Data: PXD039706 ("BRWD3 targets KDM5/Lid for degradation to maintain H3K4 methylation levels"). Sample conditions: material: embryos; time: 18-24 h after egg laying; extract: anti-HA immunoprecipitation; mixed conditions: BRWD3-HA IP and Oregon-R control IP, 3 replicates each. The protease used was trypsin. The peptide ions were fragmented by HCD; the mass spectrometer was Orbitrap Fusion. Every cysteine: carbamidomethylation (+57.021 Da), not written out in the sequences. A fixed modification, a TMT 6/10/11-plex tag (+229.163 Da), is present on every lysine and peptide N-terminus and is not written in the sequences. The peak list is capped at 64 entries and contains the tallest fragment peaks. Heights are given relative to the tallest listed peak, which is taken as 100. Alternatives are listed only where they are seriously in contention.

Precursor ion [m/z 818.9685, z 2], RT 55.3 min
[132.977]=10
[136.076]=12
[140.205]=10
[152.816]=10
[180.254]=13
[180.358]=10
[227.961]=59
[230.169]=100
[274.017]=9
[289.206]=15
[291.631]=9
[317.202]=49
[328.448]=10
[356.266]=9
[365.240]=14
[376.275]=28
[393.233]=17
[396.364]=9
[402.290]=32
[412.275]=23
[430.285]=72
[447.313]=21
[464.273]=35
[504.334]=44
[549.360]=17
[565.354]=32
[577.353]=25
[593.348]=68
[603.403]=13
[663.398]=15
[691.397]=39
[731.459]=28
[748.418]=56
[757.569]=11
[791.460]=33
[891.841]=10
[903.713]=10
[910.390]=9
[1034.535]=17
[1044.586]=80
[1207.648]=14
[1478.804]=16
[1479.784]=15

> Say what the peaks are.
136.076 [imm(Y)], 230.169 [cleaved tag], 289.206 [a1], 317.202 [b1], 376.275 [y1], 402.290 [a2], 412.275 [b2-H2O], 430.285 [b2], 447.313 [y2], 504.334 [y3], 565.354 [a3], 593.348 [b3], 603.403 [y4], 731.459 [y6], 1034.535 [b8], 1044.586 [y9], 1207.648 [y10]

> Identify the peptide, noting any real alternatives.
- SLYPSEGAVGAK (very high)

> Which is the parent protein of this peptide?
FI04032p (CG12581-RA, B8A3W3), residues 36 to 47; number of other genes with the same peptide: 2.

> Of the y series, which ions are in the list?
y1, y2, y3, y4, y6, y9 and y10.